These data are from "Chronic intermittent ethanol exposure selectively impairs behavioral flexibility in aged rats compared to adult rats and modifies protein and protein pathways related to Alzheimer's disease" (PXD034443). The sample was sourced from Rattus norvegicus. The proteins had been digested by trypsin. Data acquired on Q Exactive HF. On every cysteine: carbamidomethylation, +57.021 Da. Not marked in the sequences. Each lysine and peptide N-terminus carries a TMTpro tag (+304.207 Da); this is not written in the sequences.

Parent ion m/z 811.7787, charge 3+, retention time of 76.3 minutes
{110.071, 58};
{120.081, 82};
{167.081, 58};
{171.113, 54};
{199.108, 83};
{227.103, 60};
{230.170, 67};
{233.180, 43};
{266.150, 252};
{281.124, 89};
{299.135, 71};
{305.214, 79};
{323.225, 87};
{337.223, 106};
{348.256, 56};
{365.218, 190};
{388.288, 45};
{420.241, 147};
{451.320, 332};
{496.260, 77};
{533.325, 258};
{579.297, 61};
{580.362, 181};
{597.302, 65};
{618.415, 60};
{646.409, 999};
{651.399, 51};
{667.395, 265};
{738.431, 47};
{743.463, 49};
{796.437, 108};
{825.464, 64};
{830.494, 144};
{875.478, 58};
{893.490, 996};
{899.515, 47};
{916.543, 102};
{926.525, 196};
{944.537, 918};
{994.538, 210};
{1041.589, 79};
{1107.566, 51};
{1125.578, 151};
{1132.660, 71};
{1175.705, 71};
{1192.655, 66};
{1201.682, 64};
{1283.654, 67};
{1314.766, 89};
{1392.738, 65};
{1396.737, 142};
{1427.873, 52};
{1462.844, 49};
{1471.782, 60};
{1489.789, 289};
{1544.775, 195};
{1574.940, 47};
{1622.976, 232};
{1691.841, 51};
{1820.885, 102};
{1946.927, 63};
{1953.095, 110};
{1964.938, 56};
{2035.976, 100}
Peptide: DILPSNPPAVMTPESEK
Posterior probability: 99%
Calculated monoisotopic mass: 2432.3118 Da; Intensity explained: 74%; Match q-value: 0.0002; Source protein: Protein KTI12 homolog (Kti12, Q5I0L7); Residues: 175-191; Observed mass: 2432.314 Da; Order taken from the database: P8-V10
Annotation: 646.409 -> b3, 893.490 -> y5, 944.537 -> b6, 451.320 -> y1, 1489.789 -> y11, 667.395 -> y3, 533.325 -> b2, 266.150 -> internal PPA, 994.538 -> y6, 926.525 -> b6-H2O, 365.218 -> internal PPAV, 580.362 -> y2, 1125.578 -> y7, 420.241 -> b1, 830.494 -> b5, 796.437 -> y4, 916.543 -> a6, 281.124 -> internal PSN-H2O, 199.108 -> internal TP, 305.214 -> tag ion, 1041.589 -> b7, 496.260 -> internal PPAVM, 299.135 -> internal PSN, 1192.655 -> b9-NH3, 597.302 -> internal PPAVMT, 1392.738 -> y10, 227.103 -> internal PE, 618.415 -> a3, 1471.782 -> y11-H2O, 875.478 -> y5-H2O, 171.113 -> internal AV, 1107.566 -> y7-H2O, 743.463 -> b4